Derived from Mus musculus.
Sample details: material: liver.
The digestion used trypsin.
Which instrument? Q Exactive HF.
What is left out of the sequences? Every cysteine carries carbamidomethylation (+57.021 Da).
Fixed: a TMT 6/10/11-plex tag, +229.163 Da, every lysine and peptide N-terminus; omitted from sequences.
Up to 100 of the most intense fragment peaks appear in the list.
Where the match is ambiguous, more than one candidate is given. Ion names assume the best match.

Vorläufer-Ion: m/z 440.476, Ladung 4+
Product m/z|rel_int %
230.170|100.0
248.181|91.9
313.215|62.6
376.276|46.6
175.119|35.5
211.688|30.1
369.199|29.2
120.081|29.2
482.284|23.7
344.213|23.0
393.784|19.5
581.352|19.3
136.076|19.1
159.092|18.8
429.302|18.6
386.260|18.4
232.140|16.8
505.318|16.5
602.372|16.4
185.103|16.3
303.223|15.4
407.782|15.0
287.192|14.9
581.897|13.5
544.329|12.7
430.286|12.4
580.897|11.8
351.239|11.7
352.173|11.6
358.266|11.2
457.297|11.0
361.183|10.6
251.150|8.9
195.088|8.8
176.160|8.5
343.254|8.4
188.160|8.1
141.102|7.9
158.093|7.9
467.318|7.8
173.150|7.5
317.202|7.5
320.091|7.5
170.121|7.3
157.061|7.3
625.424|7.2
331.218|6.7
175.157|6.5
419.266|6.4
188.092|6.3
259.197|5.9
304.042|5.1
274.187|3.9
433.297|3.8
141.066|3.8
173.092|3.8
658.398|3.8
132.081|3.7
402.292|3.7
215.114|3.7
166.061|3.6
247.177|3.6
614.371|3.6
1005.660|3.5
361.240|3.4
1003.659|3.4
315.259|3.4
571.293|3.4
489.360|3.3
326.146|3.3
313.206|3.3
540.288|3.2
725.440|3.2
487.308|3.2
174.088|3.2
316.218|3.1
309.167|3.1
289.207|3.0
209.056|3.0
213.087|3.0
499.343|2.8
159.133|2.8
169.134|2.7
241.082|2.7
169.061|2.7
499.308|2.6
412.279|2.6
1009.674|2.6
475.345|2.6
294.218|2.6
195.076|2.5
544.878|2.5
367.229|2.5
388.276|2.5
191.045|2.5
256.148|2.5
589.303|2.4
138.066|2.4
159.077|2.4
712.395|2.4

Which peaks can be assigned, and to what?
158.09 [y1-NH3]; 159.09 [imm W]; 175.12 [y1]; 185.10 [y3++]; 215.11 [y2-NH3]; 230.17 [cleaved tag]; 232.14 [y2]; 316.22 [a1]; 344.21 [b1]; 352.17 [y3-NH3]; 369.20 [y3]; 482.28 [y4]; 581.35 [y5]; 712.40 [y6]

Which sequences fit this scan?
NSAEETWMVIHGR 99%

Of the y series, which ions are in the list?
y1, y2, y3, y4, y5 and y6.

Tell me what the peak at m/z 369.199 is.
The ion y3 gives the peak at m/z 369.199; it corresponds to the last 3 residues (HGR), charge 1+.

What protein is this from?
Cytochrome b5 type B (Cyb5b, Q9CQX2), residues 32 to 44.

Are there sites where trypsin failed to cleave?
Zero missed sites.